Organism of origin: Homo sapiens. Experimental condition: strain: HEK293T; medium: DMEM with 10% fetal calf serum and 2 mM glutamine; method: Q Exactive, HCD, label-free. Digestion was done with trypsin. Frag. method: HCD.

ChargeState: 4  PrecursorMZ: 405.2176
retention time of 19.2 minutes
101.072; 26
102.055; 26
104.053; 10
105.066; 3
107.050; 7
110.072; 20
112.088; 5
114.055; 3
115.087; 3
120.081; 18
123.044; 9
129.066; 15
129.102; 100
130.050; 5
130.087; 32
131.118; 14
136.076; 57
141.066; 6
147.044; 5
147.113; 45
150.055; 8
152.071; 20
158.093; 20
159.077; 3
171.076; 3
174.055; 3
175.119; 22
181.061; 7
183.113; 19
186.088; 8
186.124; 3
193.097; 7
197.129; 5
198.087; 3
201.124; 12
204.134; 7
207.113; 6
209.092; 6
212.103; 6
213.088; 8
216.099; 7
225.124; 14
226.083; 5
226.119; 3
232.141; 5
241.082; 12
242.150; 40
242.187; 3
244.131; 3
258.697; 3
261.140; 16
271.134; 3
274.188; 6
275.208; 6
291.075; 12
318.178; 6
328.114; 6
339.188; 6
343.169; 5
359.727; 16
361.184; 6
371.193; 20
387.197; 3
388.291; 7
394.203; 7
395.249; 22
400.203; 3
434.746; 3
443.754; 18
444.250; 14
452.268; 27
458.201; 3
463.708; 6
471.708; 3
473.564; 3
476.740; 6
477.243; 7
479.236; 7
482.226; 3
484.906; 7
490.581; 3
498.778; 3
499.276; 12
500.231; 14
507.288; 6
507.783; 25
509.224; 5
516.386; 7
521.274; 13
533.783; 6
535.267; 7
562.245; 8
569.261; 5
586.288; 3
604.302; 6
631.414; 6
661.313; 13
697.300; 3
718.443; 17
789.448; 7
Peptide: LQEESQNASDKLKK
Assignment confidence: 99%
Modifications: none | Molecular formula: C67H116N20O26 | Calculated mass: 1616.8370 Da | Mass error: +2.7 ppm | Explained intensity: 44% | Protein match: Signal-induced proliferation-associated 1-like protein 1 (SIPA1L1, O43166)
Peak annotations:
129.102: y1-H2O
147.113: y1
242.150: b2
130.087: y1-NH3
452.268: y8++
101.072: immonium Q
102.055: immonium E
507.783: y9-NH3++
395.249: y7++
371.193: b3
443.754: y8-NH3++
718.443: y6
359.727: y6++
225.124: b2-NH3
500.231: b4
388.291: y3
516.386: y4
507.288: y9-H2O++
631.414: y5
275.208: y2
569.261: b5-H2O
482.226: b4-H2O
258.697: y4++